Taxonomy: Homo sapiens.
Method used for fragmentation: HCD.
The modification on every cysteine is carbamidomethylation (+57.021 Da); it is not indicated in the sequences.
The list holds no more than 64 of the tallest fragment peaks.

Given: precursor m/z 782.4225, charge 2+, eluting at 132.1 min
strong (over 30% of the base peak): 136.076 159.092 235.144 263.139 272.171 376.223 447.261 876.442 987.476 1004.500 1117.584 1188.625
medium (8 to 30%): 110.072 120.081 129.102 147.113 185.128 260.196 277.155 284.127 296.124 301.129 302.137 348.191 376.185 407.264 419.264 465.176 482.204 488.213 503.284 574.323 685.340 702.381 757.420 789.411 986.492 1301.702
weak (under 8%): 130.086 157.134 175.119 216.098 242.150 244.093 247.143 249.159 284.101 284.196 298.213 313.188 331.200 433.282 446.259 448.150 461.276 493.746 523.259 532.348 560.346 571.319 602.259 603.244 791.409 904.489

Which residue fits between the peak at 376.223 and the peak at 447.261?
The interval measures 71.038 and matches alanine (A), residue mass 71.037.

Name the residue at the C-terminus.
K = lysine.

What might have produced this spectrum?
VYLAIQSSQAGGELK
Match probability: 0.99

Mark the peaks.
129.102 (y1-H2O); 130.086 (y1-NH3); 136.076 (Y immonium); 147.113 (y1); 157.134 (internal LA-CO); 185.128 (internal LA); 216.098 (internal QS); 235.144 (a2); 242.150 (internal IQ); 244.093 (internal GGE); 249.159 (internal YL-CO); 260.196 (y2); 263.139 (b2); 277.155 (internal YL); 298.213 (internal LAI); 313.188 (internal AIQ); 348.191 (internal YLA); 376.223 (b3); 419.264 (a4); 446.259 (y4); 447.261 (b4); 461.276 (internal YLAI); 493.746 (y10-H2O²⁺); 503.284 (y5); 532.348 (a5); 560.346 (b5); 574.323 (y6); 702.381 (y7); 757.420 (b7-H2O); 789.411 (y8); 876.442 (y9); 986.492 (y10-H2O); 987.476 (y10-NH3); 1004.500 (y10); 1117.584 (y11); 1188.625 (y12); 1301.702 (y13)

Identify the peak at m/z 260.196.
m/z: 260.196 | Ion: y2 | Description: the last 2 residues (LK), charge 1+

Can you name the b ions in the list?
b2, b3, b4 and b5.